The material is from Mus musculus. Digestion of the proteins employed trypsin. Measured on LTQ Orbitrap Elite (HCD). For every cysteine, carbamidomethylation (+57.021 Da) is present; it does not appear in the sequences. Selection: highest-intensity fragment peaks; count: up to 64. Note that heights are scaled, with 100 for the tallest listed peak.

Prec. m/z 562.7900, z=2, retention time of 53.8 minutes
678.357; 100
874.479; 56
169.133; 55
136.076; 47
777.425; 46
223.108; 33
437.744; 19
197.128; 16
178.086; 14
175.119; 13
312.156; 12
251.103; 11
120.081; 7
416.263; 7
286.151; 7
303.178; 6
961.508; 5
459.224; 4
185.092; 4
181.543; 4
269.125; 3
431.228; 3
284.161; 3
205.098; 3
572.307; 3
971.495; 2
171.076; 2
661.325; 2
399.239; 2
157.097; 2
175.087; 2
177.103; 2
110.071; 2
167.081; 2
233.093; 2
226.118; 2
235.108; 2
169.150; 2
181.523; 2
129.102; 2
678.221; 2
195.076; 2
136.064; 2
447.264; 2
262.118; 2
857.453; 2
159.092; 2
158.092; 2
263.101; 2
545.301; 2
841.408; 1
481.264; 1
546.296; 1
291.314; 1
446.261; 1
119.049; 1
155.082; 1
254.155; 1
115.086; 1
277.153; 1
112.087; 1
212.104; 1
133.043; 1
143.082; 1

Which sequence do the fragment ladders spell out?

The precursor is at m/z 562.7900, its charge is 2+, and its neutral mass is 1123.565 Da.

y series, read from the C-terminus, starting from water plus a proton (19.018):
y1 175.119: +156.101 = R
y2 303.178: +128.059 = Q
y3 416.263: +113.085 = L/I
y5 678.357: +262.094 = tentatively D + F, or M + M, order unknown
y6 777.425: +99.068 = V
y7 874.479: +97.054 = P
y8 961.508: +87.029 = S
Remaining mass between the last y ion and MH+: 163.06 = Y

Partial sequence: YSPV[262.094 Da]LQR. I and L are not distinguished.

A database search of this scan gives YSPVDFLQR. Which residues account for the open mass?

262.094 Da is DF, whose residues add up to 262.095.
Total: 1123.566 Da calculated, 1123.565 Da from the precursor.

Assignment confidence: almost certain
Peak identities:
immonium R-NH3 112.087
immonium F 120.081
immonium Y 136.076
SP-CO internal 157.097
y1-NH3 158.092
SP-H2O internal 167.081
PV-CO internal 169.133
y1 175.119
SP internal 185.092
PV internal 197.128
a2 223.108
b2-H2O 233.093
DF-CO internal 235.108
b2 251.103
DF internal 263.101
SPV internal 284.161
y2-NH3 286.151
y2 303.178
PVD internal 312.156
y3-NH3 399.239
y3 416.263
y7^2 437.744
PVDF internal 459.224
PVDFL internal 572.307
y5-NH3 661.325
y5 678.357
y6 777.425
y7-NH3 857.453
y7 874.479
y8 961.508